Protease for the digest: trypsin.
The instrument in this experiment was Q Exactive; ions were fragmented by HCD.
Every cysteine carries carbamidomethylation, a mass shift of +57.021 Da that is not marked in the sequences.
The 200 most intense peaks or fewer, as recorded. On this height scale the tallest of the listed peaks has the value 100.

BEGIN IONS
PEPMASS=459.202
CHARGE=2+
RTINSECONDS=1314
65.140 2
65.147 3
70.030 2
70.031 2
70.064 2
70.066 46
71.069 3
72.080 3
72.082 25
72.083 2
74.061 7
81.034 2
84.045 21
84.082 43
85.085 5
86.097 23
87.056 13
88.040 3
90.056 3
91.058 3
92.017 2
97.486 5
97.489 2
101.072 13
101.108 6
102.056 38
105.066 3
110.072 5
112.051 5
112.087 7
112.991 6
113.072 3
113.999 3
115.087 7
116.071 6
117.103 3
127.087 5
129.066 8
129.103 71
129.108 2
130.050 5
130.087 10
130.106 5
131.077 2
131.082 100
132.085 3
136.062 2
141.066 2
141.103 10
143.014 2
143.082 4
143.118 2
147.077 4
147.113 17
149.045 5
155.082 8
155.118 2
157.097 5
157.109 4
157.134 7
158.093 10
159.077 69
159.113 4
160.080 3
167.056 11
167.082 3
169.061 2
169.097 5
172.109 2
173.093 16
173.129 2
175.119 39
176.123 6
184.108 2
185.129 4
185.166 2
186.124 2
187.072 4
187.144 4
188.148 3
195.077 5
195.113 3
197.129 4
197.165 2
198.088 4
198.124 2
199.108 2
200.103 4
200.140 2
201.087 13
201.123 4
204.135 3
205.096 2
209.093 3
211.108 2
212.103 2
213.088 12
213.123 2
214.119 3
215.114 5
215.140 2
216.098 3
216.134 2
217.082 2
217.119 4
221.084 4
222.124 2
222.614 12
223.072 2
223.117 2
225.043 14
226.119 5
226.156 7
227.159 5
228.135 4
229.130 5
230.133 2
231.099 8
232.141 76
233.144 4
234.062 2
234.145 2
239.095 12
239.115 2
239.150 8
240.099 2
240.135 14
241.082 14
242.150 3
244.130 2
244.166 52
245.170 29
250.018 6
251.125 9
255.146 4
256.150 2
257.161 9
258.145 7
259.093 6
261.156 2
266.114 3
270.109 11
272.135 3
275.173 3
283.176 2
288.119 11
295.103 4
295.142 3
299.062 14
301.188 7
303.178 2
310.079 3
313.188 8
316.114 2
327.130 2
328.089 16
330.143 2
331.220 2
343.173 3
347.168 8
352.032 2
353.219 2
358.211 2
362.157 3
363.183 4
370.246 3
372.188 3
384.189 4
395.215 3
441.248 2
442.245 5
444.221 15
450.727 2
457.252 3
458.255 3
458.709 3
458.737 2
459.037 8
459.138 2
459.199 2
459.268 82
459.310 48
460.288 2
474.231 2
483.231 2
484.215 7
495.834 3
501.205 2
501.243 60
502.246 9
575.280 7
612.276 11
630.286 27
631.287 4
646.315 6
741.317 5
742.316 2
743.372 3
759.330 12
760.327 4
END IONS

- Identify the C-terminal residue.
  R, arginine.

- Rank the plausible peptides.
  ASEEGPDGR 99%

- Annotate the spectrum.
  imm(P) at 70.07 | imm(P) M+1 at 71.07 | imm(E-H2O) at 84.05 | imm(D) at 88.04 | imm(E) at 102.06 | imm(R-NH3) at 112.09 | int GP-CO at 127.09 | a2 at 131.08 | a2 M+1 at 132.09 | b2-H2O at 141.07 | int GP at 155.08 | y1-H2O at 157.11 | y1-NH3 at 158.09 | b2 at 159.08 | b2 M+1 at 160.08 | int EG-H2O at 169.06 | y1 at 175.12 | y1 M+1 at 176.12 | int EG at 187.07 | int PD at 213.09 | y2-NH3 at 215.11 | int SE at 217.08 | y4++ at 222.61 | y4++ M+1 at 223.12 | int EE-CO at 231.10 | y2 at 232.14 | y2 M+1 at 233.14 | int EE-H2O at 241.08 | y5++ at 251.13 | int EE at 259.09 | b3-H2O at 270.11 | b3 at 288.12 | int EEG at 316.11 | int GPDG at 327.13 | y3-NH3 at 330.14 | y3 at 347.17 | y4 at 444.22 | precursor++ at 459.20 | y5-H2O at 483.23 | y5-NH3 at 484.22 | y5 at 501.24 | y5 M+1 at 502.25 | y6-H2O at 612.28 | y6 at 630.29 | y6 M+1 at 631.29 | y7-H2O at 741.32 | y7-H2O M+1 at 742.32 | y7 at 759.33 | y7 M+1 at 760.33